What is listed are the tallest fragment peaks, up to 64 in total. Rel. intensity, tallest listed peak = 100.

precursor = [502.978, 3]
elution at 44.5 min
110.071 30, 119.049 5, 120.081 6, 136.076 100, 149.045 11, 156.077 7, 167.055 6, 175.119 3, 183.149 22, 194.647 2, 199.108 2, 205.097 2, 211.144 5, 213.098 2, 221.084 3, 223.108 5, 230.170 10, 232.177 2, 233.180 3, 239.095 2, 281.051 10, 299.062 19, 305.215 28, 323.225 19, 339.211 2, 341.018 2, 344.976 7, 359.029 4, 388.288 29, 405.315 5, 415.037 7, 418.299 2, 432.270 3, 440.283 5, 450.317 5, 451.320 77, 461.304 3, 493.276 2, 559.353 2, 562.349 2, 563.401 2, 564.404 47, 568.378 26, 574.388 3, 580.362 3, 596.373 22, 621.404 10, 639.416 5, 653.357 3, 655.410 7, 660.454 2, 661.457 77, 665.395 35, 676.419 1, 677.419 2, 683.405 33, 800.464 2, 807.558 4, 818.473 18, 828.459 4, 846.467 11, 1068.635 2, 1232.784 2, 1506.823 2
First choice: K(tmtpro)YSYPLK(tmtpro) [0.75]
Precursor neutral mass: 1505.912 Da
Assigned peaks: 451.320 = y1; 564.404 = y2; 661.457 = y3; 596.373 = b2; 683.405 = b3; 846.467 = b4; 665.395 = b3-H2O; 828.459 = b4-H2O; 405.315 = a1; 568.378 = a2; 655.410 = a3; 818.473 = a4; 183.149 = int. PL-CO; 211.144 = int. PL; 136.076 = imm(Y); 305.215 = whole tag

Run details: The sample was prepared from Rattus norvegicus. Experimental condition: material: hippocampus; time: young adult (8 weeks old at start); tmt mix: ethanol gavage and water gavage rats; fraction: 12. Proteins were cut into peptides with trypsin. Instrument for these spectra: Q Exactive HF.